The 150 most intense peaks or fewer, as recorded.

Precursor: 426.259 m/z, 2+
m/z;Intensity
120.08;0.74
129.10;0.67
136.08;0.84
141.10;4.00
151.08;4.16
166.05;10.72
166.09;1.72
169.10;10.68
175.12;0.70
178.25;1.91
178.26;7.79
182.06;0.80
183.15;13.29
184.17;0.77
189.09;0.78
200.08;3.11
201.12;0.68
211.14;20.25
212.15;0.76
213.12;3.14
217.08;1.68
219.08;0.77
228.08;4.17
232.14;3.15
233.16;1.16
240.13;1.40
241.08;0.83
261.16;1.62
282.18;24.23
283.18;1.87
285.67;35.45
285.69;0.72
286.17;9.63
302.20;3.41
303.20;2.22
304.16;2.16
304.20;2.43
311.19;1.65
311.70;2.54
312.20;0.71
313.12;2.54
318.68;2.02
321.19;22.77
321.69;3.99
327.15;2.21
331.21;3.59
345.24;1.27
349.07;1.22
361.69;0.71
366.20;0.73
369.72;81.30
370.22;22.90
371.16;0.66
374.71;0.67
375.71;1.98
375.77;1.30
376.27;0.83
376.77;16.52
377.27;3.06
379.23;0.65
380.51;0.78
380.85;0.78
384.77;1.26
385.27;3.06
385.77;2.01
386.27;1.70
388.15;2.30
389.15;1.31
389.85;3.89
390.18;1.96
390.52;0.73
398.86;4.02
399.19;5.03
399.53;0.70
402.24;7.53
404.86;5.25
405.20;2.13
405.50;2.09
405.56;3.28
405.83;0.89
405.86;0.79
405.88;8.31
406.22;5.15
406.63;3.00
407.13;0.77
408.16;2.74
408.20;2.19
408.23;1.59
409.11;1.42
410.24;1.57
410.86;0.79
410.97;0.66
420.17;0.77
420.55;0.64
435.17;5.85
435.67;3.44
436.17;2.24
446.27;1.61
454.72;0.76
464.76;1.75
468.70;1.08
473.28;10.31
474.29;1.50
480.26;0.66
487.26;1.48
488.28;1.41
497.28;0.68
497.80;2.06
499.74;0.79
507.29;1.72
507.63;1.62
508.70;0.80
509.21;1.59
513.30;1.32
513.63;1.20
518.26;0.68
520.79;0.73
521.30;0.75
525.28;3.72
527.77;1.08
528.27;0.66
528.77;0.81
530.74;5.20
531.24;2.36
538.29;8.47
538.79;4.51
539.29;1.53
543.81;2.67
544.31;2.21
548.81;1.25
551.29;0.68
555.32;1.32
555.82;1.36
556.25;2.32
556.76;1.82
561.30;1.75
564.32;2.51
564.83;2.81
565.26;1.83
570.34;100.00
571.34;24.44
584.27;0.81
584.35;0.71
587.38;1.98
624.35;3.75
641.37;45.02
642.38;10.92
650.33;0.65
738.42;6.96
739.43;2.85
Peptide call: LPAPAAVGR, 0.99
Formula: C38H66N12O10
Intensity explained: 65%
Bond coverage: 8 of 8
Protein's organism: Homo sapiens
Order taken from the database: none
Identified fragments: 141.10 internal-PA-CO | 169.10 internal-PA | 175.12 y1+ | 183.15 a2+ | 211.14 b2+ | 212.15 b2+ isotope | 232.14 y2+ | 240.13 internal-APA | 282.18 b3+ | 283.18 b3+ isotope | 285.67 y6++ | 286.17 y6++ isotope | 321.19 y7++ | 321.69 y7++ isotope | 331.21 y3+ | 369.72 y8++ | 370.22 y8++ isotope | 379.23 b4+ | 402.24 y4+ | 408.23 internal-PAPAA | 473.28 y5+ | 474.29 y5+ isotope | 507.29 internal-PAPAAV | 521.30 b6+ | 570.34 y6+ | 571.34 y6+ isotope | 624.35 y7-NH3+ | 641.37 y7+ | 642.38 y7+ isotope | 738.42 y8+ | 739.43 y8+ isotope

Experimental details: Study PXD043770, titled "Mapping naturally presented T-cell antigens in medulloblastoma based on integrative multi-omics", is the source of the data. Taxonomy: Homo sapiens. Sample details: material: brain tumor tissue; clinical group: medulloblastoma; extract: HLA class I immunoprecipitation (W6/32). Was there a digestion step? No, the peptides were measured without protease treatment. The mass spectrometer used was Orbitrap Fusion Lumos, with CID as the fragmentation method.